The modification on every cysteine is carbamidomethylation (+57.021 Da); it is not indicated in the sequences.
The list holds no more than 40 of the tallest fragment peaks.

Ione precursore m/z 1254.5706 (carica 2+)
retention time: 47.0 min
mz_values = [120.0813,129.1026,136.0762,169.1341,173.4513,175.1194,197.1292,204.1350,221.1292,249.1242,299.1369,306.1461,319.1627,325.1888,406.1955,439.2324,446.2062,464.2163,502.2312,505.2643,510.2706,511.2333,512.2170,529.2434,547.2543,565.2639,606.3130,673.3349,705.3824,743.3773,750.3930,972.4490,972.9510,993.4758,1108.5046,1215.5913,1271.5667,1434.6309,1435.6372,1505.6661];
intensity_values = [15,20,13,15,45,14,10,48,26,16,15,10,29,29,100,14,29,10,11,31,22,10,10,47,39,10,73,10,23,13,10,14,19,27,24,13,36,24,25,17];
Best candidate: TFGSATPVQNAYYDCQVTVSDGK (99%)
Chemical formula: C108H162N28O39S
Theoretical neutral mass: 2507.1275 Da
Precursor mass error: -0.3 ppm
Bonds covered: 15 of 22
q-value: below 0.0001
Measured neutral mass: 2507.127 Da
Order not fixed by the main ion series: T1-F2, S4-A5, P7-N10, C15-Q16, G22-K23
Peak labels: 120.0813 = imm. F, 129.1026 = y1-H2O, 136.0762 = imm. Y, 169.1341 = internal PV-CO, 197.1292 = internal PV, 204.1350 = y2, 221.1292 = a2, 249.1242 = b2, 306.1461 = b3, 319.1627 = y3, 325.1888 = internal PVQ, 406.1955 = y4, 439.2324 = internal PVQN, 446.2062 = b5-H2O, 464.2163 = b5, 505.2643 = y5, 510.2706 = internal PVQNA, 512.2170 = internal NAYY, 547.2543 = b6-H2O, 565.2639 = b6, 606.3130 = y6, 673.3349 = internal PVQNAY, 705.3824 = y7, 743.3773 = b8-H2O, 972.4490 = y17++, 972.9510 = y17++ isotope, 993.4758 = y9, 1108.5046 = y10, 1271.5667 = y11, 1434.6309 = y12, 1435.6372 = y12 isotope, 1505.6661 = y13

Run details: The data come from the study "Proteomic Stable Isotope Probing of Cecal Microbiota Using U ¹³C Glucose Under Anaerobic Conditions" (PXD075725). Sample conditions: organism: mouse cecal microbiota; treatment: 100% U-13C glucose labelling; medium: deoxygenated M9 medium with 0.3 g/L sodium thioglycolate; setting: anaerobic incubation. Digest: trypsin. Spectra from Orbitrap Fusion Lumos, fragmentation method HCD.